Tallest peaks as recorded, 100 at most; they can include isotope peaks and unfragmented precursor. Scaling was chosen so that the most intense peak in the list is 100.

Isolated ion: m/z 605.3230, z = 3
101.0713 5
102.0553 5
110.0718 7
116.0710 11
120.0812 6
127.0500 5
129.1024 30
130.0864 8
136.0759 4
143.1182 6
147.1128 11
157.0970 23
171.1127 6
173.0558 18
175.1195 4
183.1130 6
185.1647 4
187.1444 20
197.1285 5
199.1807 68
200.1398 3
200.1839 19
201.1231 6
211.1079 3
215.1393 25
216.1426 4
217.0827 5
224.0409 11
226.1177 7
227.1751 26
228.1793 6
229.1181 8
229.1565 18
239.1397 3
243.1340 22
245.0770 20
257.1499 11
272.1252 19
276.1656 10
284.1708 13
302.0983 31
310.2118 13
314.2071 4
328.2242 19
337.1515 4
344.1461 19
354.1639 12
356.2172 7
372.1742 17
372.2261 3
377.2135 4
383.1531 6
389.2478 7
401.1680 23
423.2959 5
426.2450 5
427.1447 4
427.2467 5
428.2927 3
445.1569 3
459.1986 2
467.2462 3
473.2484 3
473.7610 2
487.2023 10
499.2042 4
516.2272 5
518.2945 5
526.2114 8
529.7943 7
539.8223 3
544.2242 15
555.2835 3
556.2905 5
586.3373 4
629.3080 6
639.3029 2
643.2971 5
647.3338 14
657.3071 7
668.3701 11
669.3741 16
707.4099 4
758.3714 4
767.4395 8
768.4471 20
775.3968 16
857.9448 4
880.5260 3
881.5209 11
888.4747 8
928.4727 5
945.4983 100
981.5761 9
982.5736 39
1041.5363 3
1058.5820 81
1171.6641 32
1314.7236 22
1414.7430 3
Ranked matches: unknown

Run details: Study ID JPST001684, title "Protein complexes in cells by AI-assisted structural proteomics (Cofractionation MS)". Derived from Bacillus subtilis subsp. subtilis str. 168. B. subtilis 168 cells crosslinked in cell with DSSO or untreated, lysed, native size-exclusion co-fractionation, trypsin digestion, C18 cleanup; label-free LC-MS/MS on Q Exactive HF with Ultimate 3000, 90 min gradient; MaxQuant peak lists. Experimental condition: strain: 168. Digestion protease: trypsin.